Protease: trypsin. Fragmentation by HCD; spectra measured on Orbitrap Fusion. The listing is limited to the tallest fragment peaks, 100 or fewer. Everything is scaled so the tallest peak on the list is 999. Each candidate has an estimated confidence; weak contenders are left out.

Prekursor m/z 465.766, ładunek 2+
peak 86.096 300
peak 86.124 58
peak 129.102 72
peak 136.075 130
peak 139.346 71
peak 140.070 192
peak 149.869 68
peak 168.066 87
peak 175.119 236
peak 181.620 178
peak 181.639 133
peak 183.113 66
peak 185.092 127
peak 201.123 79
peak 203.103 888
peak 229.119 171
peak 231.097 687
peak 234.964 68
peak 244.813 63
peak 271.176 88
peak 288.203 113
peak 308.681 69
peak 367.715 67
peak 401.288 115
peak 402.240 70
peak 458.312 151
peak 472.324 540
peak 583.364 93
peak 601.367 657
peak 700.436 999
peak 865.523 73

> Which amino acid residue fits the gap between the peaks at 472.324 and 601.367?
The separation is 129.043, consistent with glutamate (E) at residue mass 129.043.

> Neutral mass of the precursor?
Neutral mass = 2 × (m/z − 1.00728) = 929.517 Da.

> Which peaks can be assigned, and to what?
175.12 is y1 +R; 288.20 is y2 +I; 401.29 is y3 +L; 472.32 is y4 +A; 601.37 is y5 +E; 700.44 is y6 +V; 231.10 is b2 +TE; 271.18 is y2-NH3; 203.10 is a2; 201.12 is int. EV-CO; 229.12 is int. EV; 86.10 is immonium L/I

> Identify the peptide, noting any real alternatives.
TEVEALIR
Assignment confidence: 0.99